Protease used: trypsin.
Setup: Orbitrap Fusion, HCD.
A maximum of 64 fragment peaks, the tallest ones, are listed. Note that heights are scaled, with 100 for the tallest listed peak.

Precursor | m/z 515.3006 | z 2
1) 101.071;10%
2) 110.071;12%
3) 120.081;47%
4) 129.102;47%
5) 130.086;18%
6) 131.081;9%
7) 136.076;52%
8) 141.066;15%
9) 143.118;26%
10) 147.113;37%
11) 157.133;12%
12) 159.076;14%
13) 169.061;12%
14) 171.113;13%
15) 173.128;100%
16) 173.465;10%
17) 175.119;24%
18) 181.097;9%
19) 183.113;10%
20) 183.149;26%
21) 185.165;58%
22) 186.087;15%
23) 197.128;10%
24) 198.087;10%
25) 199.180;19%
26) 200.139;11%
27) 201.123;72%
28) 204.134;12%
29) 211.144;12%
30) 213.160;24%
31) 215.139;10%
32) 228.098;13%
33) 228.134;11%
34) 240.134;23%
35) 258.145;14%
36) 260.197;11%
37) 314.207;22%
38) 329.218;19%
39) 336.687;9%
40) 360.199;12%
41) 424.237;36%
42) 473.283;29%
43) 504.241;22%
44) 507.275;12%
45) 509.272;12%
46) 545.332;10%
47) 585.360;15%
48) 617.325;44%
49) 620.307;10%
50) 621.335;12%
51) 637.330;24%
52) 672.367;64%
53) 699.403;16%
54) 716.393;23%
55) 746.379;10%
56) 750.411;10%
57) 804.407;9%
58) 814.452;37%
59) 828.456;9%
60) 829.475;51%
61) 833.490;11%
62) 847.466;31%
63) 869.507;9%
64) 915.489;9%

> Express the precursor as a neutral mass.
1028.587 Da = 2 × (m/z − 1.00728).

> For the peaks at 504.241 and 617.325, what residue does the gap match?
The two peaks differ by 113.084; this matches leucine or isoleucine (L/I), residue mass 113.084.

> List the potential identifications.
1. TVLVIGNEGK 99%

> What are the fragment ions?
129.102 y1-H2O, 130.086 y1-NH3, 147.113 y1, 173.128 a2, 183.113 b2-H2O, 201.123 b2, 204.134 y2, 314.207 b3, 504.241 y5, 617.325 y6, 716.393 y7, 829.475 y8
Apparently also in the isolation window: ISGVPITEGR, charge 2, m/z 514.79; its peaks: 175.119 y1, 258.145 b3, 672.367 y6, 828.456 y8, 915.489 y9